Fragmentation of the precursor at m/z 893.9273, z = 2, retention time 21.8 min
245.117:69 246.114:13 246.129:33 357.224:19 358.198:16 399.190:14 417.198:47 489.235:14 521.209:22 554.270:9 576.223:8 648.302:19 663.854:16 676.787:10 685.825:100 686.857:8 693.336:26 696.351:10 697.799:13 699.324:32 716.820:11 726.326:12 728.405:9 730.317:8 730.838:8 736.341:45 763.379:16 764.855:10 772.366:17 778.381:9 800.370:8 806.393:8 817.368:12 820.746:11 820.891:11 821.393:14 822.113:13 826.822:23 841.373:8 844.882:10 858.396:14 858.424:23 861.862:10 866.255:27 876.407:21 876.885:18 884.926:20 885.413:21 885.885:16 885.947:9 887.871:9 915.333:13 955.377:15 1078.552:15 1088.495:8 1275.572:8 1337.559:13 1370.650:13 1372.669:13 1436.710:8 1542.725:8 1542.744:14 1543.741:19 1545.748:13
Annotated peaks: 245.117 y2+ +PQ(deam) | 358.198 y3+ +L | 858.424 y7+ | 1088.495 y9+ +TE | 1370.650 y12+ +PGQ | 685.825 y12++ | 736.341 y13++ +T | 417.198 b4+ | 699.324 b7+ +PGQ | 800.370 b8+ +T | 1542.725 b14+ | 399.190 b4-H2O+ | 884.926 p-H2O++ | 885.413 p-NH3++
Possible sequences:
1. VSETPGQTEQKEDLPQ(deam), probability 55%
Measured neutral mass: 1785.840 Da

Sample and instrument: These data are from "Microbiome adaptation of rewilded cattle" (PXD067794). Source species: Bos taurus. Proteins were digested with trypsin. MS used: timsTOF Pro.